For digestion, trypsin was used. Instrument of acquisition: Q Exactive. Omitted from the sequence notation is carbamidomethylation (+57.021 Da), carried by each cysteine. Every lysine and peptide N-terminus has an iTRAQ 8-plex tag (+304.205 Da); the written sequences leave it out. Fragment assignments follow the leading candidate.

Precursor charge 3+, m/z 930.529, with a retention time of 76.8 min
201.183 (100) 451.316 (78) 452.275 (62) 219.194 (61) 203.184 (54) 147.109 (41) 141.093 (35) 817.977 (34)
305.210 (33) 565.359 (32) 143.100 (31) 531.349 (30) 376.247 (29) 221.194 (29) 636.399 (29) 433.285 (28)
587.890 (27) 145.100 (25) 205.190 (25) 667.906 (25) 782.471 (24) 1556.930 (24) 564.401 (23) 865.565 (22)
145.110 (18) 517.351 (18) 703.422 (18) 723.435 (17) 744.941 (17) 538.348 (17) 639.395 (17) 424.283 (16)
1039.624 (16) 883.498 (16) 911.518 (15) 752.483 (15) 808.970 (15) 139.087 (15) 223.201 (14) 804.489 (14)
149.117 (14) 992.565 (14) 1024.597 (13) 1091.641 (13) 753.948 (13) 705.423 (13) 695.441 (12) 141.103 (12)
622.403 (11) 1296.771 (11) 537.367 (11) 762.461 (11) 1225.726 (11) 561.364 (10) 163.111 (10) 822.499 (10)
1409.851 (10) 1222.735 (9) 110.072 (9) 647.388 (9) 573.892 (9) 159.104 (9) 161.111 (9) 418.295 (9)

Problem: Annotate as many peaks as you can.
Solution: cleaved tag at 305.210, b1 at 376.247, b3-H2O 2+ at 424.283, b3 2+ at 433.285, y1 at 451.316, b5 2+ at 531.349, y2 at 564.401, b6 2+ at 587.890, b7 2+ at 667.906, y3 at 695.441, b8 2+ at 703.422, b9-H2O 2+ at 744.941, b9 2+ at 753.948, y4 at 782.471, b10-H2O 2+ at 808.970, b10 2+ at 817.977, b3 at 865.565, b11 2+ at 883.498, y5 at 911.518, y6 at 1024.597

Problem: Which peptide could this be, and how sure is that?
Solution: AGKPVICATQMLESMIK
How sure: secure, 99%
Next best: none
Likely also present: FLASVSTVLTSK [z=2] - y2 at 538.348, b2 at 565.359, b3 at 636.399, y3 at 639.395, b4 at 723.435, y4 at 752.483, b5 at 822.499, y7 at 1039.624, b9 at 1222.735, y9 at 1225.726, y10 at 1296.771, y11 at 1409.851